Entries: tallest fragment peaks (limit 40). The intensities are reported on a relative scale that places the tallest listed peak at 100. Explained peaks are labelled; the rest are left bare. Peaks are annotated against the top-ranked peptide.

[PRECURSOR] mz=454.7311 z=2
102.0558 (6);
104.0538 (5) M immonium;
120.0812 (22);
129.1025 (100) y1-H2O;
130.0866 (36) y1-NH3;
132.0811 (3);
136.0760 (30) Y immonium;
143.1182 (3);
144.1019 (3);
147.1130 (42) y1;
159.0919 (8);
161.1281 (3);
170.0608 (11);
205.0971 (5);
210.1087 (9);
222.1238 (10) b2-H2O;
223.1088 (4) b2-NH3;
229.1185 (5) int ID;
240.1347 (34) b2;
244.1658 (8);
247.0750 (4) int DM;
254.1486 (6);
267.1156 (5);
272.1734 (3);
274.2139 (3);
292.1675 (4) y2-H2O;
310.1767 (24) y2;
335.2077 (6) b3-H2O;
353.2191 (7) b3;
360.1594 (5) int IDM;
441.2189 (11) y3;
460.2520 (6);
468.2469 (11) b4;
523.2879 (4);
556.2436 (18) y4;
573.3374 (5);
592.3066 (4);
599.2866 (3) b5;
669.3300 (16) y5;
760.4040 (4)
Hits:
  [Gln->pyro-Glu]-QKIDMYK 99%
Modifications: cyclisation to pyroglutamate on the N-terminus; Calculated monoisotopic mass: 907.4473 Da; Intensity explained: 76%; Bonds covered: 5 of 6; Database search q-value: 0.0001; Species: Bacillus subtilis; Measured neutral mass: 907.448 Da

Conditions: Derived from Bacillus subtilis subsp. subtilis str. 168. The sample: strain: 168. Digestion was done with trypsin. Which instrument? Q Exactive.